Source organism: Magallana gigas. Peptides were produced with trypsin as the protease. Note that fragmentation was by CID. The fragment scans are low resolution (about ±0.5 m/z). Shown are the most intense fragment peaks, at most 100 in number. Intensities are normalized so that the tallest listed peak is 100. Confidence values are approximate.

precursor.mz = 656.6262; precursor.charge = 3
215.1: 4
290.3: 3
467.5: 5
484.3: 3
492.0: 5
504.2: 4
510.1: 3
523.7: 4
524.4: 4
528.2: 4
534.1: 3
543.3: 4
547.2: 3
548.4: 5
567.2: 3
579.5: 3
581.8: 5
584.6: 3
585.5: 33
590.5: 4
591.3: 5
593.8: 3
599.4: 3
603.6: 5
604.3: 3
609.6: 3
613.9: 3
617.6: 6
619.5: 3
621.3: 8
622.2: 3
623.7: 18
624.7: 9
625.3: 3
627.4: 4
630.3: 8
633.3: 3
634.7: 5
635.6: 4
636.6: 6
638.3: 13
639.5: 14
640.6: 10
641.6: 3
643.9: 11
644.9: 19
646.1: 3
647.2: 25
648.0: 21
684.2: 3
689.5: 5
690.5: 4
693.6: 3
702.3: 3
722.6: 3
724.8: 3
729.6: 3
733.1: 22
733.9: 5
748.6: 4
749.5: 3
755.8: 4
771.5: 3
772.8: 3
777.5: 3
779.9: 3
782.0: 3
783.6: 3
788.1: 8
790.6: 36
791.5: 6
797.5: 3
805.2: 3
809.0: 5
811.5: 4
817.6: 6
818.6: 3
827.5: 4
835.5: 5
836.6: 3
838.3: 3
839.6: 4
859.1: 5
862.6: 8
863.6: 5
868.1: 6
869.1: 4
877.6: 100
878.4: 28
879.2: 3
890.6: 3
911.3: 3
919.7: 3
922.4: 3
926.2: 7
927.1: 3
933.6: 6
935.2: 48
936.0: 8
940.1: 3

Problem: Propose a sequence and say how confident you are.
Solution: {"VDC[Propionamide]DSESDIASQYHISK": "probable"}

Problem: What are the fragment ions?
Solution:
215.1 b2
484.3 y4
504.2 b4
585.5 y15³⁺
591.3 b5
623.7 y16³⁺
630.3 y5-NH3
647.2 y5
733.1 y13²⁺
790.6 y14²⁺
862.6 y7
863.6 y7 13C
877.6 y15²⁺
922.4 b8
933.6 y8
935.2 y16²⁺

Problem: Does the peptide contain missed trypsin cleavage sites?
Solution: No missed cleavages.

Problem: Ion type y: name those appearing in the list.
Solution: y4, y5, y7, y8, y13, y14, y15 and y16.

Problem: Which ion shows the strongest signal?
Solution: For m/z 877.6, the assignment is y15²⁺: the last 15 residues (CDSESDIASQYHISK), charge 2+.